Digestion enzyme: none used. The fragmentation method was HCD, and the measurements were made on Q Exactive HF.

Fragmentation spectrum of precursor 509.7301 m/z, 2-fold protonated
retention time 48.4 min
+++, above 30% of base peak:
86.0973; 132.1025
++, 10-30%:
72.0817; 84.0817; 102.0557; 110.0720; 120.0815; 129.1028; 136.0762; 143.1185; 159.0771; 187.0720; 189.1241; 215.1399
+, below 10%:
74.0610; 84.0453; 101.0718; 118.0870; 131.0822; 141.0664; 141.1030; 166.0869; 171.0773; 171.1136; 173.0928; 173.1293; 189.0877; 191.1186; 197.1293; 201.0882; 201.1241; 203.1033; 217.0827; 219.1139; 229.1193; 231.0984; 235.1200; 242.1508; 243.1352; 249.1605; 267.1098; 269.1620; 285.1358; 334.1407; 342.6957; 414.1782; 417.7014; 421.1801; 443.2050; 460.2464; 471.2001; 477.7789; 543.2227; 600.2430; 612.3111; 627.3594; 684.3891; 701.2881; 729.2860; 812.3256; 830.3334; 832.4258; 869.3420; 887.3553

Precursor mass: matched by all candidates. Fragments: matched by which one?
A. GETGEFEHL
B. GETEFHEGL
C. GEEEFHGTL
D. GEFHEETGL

Option D, GEFHEETGL.

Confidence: 99%
Assignments: 86.0973 (immonium L/I) | 132.1025 (y1) | 189.1241 (y2) | 120.0815 (immonium F) | 110.0720 (immonium H) | 159.0771 (a2) | 102.0557 (immonium E) | 187.0720 (b2) | 74.0610 (immonium T) | 84.0453 (immonium E-H2O) | 729.2860 (b6) | 600.2430 (b5) | 203.1033 (int ET-CO) | 267.1098 (int HE) | 171.1136 (y2-H2O) | 285.1358 (int FH) | 471.2001 (b4) | 443.2050 (a4) | 231.0984 (int ET) | 887.3553 (b8) | 414.1782 (int EFH) | 830.3334 (b7) | 812.3256 (b7-H2O) | 869.3420 (b8-H2O) | 543.2227 (int EFHE) | 701.2881 (a6) | 334.1407 (b3)